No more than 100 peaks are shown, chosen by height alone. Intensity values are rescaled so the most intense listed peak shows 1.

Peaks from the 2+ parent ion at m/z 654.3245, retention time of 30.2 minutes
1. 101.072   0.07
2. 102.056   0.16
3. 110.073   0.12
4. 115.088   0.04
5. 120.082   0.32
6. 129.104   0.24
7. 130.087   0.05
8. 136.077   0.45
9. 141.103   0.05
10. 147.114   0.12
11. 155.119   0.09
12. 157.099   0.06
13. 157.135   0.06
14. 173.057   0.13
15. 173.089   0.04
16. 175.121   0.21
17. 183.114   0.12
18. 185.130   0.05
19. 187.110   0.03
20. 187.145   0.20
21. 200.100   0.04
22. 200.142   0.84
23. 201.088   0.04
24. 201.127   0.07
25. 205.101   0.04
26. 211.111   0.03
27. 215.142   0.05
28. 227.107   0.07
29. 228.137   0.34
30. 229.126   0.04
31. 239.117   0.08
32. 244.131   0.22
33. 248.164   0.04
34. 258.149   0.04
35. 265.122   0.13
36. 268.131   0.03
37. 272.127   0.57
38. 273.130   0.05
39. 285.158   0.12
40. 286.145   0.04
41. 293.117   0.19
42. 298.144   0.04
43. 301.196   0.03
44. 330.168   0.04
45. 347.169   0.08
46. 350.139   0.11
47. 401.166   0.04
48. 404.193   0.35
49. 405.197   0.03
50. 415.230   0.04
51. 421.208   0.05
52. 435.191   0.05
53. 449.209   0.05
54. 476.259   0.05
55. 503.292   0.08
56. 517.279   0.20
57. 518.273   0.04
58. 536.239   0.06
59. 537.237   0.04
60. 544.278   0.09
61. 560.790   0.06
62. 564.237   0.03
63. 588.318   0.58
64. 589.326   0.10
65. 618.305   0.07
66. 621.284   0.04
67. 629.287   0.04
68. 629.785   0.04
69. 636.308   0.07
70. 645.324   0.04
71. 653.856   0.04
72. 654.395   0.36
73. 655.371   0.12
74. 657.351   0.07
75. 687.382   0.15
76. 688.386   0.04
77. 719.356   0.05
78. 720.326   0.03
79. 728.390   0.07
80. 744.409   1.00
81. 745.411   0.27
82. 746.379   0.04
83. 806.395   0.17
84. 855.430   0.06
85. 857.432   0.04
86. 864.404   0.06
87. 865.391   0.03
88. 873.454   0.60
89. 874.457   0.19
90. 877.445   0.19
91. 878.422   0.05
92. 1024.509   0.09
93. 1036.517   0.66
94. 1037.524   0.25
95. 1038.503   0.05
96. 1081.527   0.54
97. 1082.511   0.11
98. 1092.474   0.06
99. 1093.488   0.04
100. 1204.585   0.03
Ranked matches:
1. DGVYEGVAIGGDR (0.99)
Modified residues: none
Molecular formula: C55H86N16O21
Share of listed intensity explained: 57%
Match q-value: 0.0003
Source protein: ATP-citrate synthase (ACLY, P53396)
Residues: 679-691
Neutral mass: 1306.634 Da
Cleavage: one end was not made by the enzyme
Peak assignments:
- 102.056: immonium E
- 129.104: int. GV-CO
- 136.077: immonium Y
- 157.099: int. GV
- 157.135: int. AI-CO
- 173.057: b(2)
- 175.121: y(1)
- 185.130: int. AI
- 228.137: int. GVA
- 244.131: a(3)
- 265.122: int. YE-CO
- 272.127: b(3)
- 273.130: b(3) isotope
- 286.145: y(6)-NH3 2+
- 293.117: int. YE
- 347.169: y(3)
- 350.139: int. YEG
- 404.193: y(4)
- 405.197: y(4) isotope
- 435.191: b(4)
- 449.209: int. GVYE
- 517.279: y(5)
- 536.239: a(5)
- 564.237: b(5)
- 588.318: y(6)
- 589.326: y(6) isotope
- 645.324: p-H2O 2+
- 687.382: y(7)
- 688.386: y(7) isotope
- 720.326: b(7)
- 744.409: y(8)
- 745.411: y(8) isotope
- 855.430: y(9)-H2O
- 873.454: y(9)
- 874.457: y(9) isotope
- 1036.517: y(10)
- 1037.524: y(10) isotope

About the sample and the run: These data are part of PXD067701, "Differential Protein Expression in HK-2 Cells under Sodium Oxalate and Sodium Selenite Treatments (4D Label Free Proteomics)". Material from Homo sapiens was analysed. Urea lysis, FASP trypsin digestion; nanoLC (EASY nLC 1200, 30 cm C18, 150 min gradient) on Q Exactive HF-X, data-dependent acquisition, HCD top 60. Enzymatic digestion was performed using trypsin. Note that fragmentation was by HCD.